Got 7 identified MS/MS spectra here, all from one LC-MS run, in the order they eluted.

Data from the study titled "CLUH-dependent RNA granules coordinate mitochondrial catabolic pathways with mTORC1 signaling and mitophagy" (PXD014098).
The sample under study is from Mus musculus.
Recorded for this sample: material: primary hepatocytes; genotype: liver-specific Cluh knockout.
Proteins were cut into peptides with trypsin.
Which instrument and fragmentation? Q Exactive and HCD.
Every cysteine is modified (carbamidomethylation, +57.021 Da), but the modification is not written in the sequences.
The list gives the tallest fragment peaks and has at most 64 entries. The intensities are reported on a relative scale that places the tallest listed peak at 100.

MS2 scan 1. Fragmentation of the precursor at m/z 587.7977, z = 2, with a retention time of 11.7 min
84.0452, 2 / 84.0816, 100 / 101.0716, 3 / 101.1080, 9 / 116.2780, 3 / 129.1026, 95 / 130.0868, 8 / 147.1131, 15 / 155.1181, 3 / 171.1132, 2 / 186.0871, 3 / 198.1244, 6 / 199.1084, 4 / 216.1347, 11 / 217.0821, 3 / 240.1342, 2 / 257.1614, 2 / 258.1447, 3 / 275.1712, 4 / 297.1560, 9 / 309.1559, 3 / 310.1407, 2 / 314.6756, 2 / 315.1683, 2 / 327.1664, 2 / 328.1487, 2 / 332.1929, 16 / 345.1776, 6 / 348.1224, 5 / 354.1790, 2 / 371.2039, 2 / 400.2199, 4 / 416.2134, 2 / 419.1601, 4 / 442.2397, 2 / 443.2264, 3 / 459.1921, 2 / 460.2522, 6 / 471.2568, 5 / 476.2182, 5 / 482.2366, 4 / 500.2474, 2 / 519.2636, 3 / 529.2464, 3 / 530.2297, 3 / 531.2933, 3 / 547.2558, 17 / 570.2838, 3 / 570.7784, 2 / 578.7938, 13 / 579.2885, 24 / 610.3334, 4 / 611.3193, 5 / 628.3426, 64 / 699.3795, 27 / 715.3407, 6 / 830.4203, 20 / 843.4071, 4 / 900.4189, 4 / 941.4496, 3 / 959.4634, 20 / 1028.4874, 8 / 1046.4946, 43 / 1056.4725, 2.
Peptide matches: {"KSEMAPAQGQK": "near certain, 99%"}
Observed mass: 1173.581 Da
Annotated peaks: imm E-18 (84.0452) | imm K-17 (84.0816) | imm Q (101.0716) | a1 (101.1080) | y1-18 (129.1026) | y1-17 (130.0868) | y1 (147.1131) | internal QG (186.0871) | b2-18 (198.1244) | b2-17 (199.1084) | b2 (216.1347) | internal SE (217.0821) | internal APA (240.1342) | y2-18 (257.1614) | y2-17 (258.1447) | y2 (275.1712) | internal PAQ (297.1560) | y6^2 (314.6756) | y3-17 (315.1683) | b3-18 (327.1664) | b3-17 (328.1487) | y3 (332.1929) | b3 (345.1776) | internal SEM (348.1224) | internal PAQG (354.1790) | internal SEMA (419.1601) | y4-18 (442.2397) | y4-17 (443.2264) | b4-17 (459.1921) | y4 (460.2522) | b4 (476.2182) | internal PAQGQ (482.2366) | a5 (519.2636) | b5-18 (529.2464) | b5-17 (530.2297) | y5 (531.2933) | b5 (547.2558) | p-18^2 (578.7938) | p-17^2 (579.2885) | y6-17 (611.3193) | y6 (628.3426) | y7 (699.3795) | b7 (715.3407) | y8 (830.4203) | b8 (843.4071) | b9 (900.4189) | y9-18 (941.4496) | y9 (959.4634) | b10 (1028.4874) | y10 (1046.4946)

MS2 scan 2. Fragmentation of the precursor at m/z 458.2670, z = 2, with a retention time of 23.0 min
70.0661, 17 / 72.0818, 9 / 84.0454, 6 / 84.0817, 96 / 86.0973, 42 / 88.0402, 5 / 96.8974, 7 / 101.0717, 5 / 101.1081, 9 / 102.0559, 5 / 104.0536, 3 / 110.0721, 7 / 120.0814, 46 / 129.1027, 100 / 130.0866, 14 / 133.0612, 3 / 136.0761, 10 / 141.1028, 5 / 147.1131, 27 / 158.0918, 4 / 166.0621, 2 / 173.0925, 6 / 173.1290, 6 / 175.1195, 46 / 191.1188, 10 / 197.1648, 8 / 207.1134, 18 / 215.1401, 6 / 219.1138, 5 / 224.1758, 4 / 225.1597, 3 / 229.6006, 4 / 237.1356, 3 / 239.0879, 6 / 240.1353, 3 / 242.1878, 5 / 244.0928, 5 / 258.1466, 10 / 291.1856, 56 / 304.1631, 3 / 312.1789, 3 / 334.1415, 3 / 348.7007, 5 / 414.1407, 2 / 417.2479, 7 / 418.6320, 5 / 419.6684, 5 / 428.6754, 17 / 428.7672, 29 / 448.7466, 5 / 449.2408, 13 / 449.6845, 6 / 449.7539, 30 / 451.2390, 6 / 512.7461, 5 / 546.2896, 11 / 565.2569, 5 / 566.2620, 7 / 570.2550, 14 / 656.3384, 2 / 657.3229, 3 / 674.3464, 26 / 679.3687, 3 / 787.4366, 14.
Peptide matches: {"KLQEIER": "near certain, 99%"}
Observed mass: 914.519 Da
Annotated peaks: imm E-18 (84.0454) | imm K-17 (84.0817) | imm L/I (86.0973) | imm Q (101.0717) | a1 (101.1081) | imm E (102.0559) | y1-17 (158.0918) | y1 (175.1195) | b2-18 (224.1758) | b2-17 (225.1597) | b2 (242.1878) | y2 (304.1631) | y3 (417.2479) | p-17^2 (449.7539) | y4 (546.2896) | y5-18 (656.3384) | y5-17 (657.3229) | y5 (674.3464) | y6 (787.4366)

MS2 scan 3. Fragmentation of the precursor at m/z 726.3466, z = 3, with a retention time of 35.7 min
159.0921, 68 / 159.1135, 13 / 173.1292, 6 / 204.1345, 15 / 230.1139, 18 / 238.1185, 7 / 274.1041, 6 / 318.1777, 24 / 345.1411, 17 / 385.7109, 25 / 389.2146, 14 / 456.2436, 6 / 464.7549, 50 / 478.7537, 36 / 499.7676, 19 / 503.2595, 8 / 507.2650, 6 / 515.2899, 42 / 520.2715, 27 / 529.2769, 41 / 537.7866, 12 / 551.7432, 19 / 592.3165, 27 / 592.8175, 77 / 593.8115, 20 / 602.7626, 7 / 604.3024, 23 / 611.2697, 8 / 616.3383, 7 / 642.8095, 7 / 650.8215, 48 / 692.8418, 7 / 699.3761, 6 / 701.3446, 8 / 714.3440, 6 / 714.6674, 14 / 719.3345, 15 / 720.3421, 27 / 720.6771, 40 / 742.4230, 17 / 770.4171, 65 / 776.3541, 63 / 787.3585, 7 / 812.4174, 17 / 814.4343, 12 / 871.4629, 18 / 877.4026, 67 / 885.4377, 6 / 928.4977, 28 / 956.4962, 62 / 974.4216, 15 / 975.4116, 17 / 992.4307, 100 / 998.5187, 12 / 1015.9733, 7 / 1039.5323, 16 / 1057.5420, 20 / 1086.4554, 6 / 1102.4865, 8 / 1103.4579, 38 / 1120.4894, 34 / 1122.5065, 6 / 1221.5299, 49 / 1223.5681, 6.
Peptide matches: {"RKTEPSAWTQDTGDTNANGK": "near certain, 99%"}
Observed mass: 2176.018 Da
Annotated peaks: imm W (159.0921) | y2 (204.1345) | internal TQ (230.1139) | internal DTG (274.1041) | y3 (318.1777) | internal TQD (345.1411) | b7^2 (385.7109) | y4 (389.2146) | internal KTEP (456.2436) | b8^2 (478.7537) | y5 (503.2595) | b4 (515.2899) | b9-18^2 (520.2715) | b9^2 (529.2769) | y11-18^2 (551.7432) | y12-17^2 (602.7626) | y6 (604.3024) | y12^2 (611.2697) | b11^2 (650.8215) | b6 (699.3761) | b12^2 (701.3446) | y7 (719.3345) | p-18^3 (720.3421) | p-17^3 (720.6771) | a7 (742.4230) | b7 (770.4171) | y8 (776.3541) | b14^2 (787.3585) | y9 (877.4026) | a8 (928.4977) | b8 (956.4962) | y10-18 (974.4216) | y10-17 (975.4116) | y10 (992.4307) | b19^2 (1015.9733) | b9-18 (1039.5323) | b9 (1057.5420) | y11-18 (1102.4865) | y11-17 (1103.4579) | y11 (1120.4894) | y12 (1221.5299)

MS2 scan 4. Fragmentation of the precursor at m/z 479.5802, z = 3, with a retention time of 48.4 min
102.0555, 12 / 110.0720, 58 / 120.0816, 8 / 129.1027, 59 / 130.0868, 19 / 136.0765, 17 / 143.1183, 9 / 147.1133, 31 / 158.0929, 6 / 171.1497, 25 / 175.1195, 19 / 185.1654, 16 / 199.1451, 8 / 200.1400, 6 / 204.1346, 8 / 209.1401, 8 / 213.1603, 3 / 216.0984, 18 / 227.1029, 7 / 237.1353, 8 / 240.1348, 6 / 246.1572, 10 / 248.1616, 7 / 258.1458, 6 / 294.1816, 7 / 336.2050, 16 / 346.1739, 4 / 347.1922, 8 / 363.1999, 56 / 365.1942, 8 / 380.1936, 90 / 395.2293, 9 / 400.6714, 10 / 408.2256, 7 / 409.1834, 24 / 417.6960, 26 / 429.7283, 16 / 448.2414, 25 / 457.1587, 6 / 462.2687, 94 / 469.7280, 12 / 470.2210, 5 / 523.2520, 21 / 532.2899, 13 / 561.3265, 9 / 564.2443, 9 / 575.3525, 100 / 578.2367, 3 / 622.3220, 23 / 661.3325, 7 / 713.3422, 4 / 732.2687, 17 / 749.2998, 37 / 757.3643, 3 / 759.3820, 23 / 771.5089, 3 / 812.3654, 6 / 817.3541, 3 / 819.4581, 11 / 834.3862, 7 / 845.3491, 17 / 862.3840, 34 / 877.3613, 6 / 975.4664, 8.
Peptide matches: {"GNGPHDNGIIVSTR": "very likely, 90%"}
Observed mass: 1435.719 Da
Annotated peaks: imm H (110.0720) | y1-17 (158.0929) | y1 (175.1195) | internal IV-28 (185.1654) | internal IV (213.1603) | y6-17^2 (336.2050) | y3-17 (346.1739) | y3 (363.1999) | y4 (462.2687) | y5 (575.3525) | b6 (578.2367) | b8-17 (732.2687) | b8 (749.2998) | a9 (834.3862) | b9-17 (845.3491) | b9 (862.3840) | b10 (975.4664)

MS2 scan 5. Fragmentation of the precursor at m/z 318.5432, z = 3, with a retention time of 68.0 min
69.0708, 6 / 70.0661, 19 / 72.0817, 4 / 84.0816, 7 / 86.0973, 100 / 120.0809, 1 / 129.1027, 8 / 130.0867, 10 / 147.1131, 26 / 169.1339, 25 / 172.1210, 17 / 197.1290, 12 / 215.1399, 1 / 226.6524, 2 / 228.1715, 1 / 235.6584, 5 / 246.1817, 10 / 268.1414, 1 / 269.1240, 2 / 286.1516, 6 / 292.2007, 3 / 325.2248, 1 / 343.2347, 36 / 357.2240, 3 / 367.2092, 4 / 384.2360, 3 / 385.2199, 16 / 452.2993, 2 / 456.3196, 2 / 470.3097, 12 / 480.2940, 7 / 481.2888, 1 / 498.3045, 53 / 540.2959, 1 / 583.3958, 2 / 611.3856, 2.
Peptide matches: {"ERVLIPVK": "near certain, 99%"}
Observed mass: 952.608 Da
Annotated peaks: imm P (70.0661) | imm V (72.0817) | imm K-17 (84.0816) | imm L/I (86.0973) | y1-18 (129.1027) | y1-17 (130.0867) | y1 (147.1131) | internal PV-28 (169.1339) | y3^2 (172.1210) | internal PV (197.1290) | y2-18 (228.1715) | y2 (246.1817) | b2-18 (268.1414) | b2-17 (269.1240) | b2 (286.1516) | y3-18 (325.2248) | y3 (343.2347) | a3 (357.2240) | b3-18 (367.2092) | b3 (385.2199) | y4 (456.3196) | a4 (470.3097) | b4-18 (480.2940) | b4 (498.3045) | a5 (583.3958) | b5 (611.3856)

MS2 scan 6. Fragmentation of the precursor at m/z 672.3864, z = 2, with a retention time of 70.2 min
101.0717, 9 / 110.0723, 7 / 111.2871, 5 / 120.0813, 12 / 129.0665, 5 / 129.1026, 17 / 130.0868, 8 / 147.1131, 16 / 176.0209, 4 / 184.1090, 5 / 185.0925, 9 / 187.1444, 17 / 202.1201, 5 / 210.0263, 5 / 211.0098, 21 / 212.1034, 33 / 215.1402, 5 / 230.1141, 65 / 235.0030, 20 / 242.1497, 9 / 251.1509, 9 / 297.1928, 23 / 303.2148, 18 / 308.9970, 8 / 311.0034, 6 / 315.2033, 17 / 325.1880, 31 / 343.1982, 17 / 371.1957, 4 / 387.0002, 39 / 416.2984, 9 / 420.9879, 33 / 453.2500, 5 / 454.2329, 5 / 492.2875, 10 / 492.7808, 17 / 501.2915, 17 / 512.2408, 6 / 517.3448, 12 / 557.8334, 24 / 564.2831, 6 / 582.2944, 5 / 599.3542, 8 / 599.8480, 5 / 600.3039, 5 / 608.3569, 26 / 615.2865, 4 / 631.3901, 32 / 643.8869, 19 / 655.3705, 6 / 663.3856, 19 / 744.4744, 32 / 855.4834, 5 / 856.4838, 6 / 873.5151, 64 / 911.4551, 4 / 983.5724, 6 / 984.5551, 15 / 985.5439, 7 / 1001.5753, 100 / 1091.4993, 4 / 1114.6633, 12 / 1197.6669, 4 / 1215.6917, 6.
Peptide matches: {"GATIQELNTIRK": "near certain, 99%"}
Observed mass: 1342.758 Da
Annotated peaks: a2 (101.0717) | b2 (129.0665) | y1-18 (129.1026) | y1-17 (130.0868) | y1 (147.1131) | internal TI-28 (187.1444) | a3 (202.1201) | b3-18 (212.1034) | internal TI (215.1402) | b3 (230.1141) | internal IQ (242.1497) | y2 (303.2148) | a4 (315.2033) | b4-18 (325.1880) | b4 (343.1982) | internal IQE (371.1957) | y3 (416.2984) | b5-18 (453.2500) | b5-17 (454.2329) | y8-18^2 (492.2875) | y8-17^2 (492.7808) | y8^2 (501.2915) | y4 (517.3448) | y9^2 (557.8334) | b6-18 (582.2944) | y10-18^2 (599.3542) | y10-17^2 (599.8480) | b6 (600.3039) | y10^2 (608.3569) | y5 (631.3901) | p-18^2 (663.3856) | y6 (744.4744) | y7-17 (856.4838) | y7 (873.5151) | b9-17 (911.4551) | y8-18 (983.5724) | y8-17 (984.5551) | y8 (1001.5753) | y9 (1114.6633) | b11 (1197.6669)

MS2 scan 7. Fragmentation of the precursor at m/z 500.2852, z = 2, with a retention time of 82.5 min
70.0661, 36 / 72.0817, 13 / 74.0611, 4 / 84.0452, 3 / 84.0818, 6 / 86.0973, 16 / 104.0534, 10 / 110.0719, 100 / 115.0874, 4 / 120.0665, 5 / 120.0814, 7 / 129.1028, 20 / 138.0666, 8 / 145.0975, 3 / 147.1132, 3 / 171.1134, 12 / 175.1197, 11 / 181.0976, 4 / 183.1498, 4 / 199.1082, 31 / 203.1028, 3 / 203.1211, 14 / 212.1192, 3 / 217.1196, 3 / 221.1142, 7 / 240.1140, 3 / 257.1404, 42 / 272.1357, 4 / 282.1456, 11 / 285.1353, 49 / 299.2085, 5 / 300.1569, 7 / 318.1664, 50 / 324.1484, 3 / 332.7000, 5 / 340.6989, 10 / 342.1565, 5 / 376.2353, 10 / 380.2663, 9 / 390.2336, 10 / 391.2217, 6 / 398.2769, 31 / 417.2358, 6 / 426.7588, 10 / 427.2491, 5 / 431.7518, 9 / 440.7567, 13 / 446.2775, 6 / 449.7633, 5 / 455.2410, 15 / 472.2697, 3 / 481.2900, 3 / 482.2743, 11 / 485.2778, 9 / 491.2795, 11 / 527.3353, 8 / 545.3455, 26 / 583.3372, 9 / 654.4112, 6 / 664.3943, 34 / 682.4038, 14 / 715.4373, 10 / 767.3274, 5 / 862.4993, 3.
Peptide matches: {"HFGIKVPTT": "near certain, 99%"}
Observed mass: 998.556 Da
Annotated peaks: imm P (70.0661) | imm V (72.0817) | imm T (74.0611) | imm K-17 (84.0818) | imm L/I (86.0973) | imm H (110.0719) | y1 (120.0665) | imm F (120.0814) | internal GI (171.1134) | internal PT-18 (181.0976) | internal PT (199.1082) | y2-18 (203.1028) | y2 (221.1142) | a2 (257.1404) | b2 (285.1353) | internal GIK (299.2085) | y3-18 (300.1569) | y3 (318.1664) | b3-18 (324.1484) | b6-18^2 (332.7000) | b3 (342.1565) | b7^2 (390.2336) | internal GIKV (398.2769) | y4 (417.2358) | a4 (427.2491) | y8^2 (431.7518) | b8^2 (440.7567) | internal FGIK (446.2775) | b4 (455.2410) | p-18^2 (491.2795) | b5 (583.3372) | a6 (654.4112) | b6-18 (664.3943) | b6 (682.4038) | y7 (715.4373) | y8 (862.4993)